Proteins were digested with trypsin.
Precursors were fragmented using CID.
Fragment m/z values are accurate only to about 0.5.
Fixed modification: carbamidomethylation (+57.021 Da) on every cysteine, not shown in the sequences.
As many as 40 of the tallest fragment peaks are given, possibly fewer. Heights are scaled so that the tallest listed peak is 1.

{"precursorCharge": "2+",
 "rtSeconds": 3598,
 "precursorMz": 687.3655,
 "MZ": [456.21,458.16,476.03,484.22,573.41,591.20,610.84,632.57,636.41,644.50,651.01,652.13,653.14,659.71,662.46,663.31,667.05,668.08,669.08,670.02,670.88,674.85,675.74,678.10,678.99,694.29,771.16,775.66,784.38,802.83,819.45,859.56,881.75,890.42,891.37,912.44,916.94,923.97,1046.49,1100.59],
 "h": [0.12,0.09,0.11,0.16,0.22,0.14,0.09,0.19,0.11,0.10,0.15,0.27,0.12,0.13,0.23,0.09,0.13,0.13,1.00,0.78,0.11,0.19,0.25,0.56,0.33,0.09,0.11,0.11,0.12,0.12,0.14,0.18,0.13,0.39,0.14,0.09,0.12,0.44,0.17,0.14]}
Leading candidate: DIVGVADTSLEVR [0.99]
Calculated mass: 1372.7198 Da
Intensity explained: 25%
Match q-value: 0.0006
Measured neutral mass: 1372.716 Da
Residues whose order the peaks leave open: D1-I2, G4-V5, D7-E11, V12-R13
Matched peaks:
819.45  y7
890.42  y8
1046.49  y10
573.41  y11++
484.22  b5
1100.59  b11
456.21  a5
678.10  prec-H2O++
891.37  y8 13C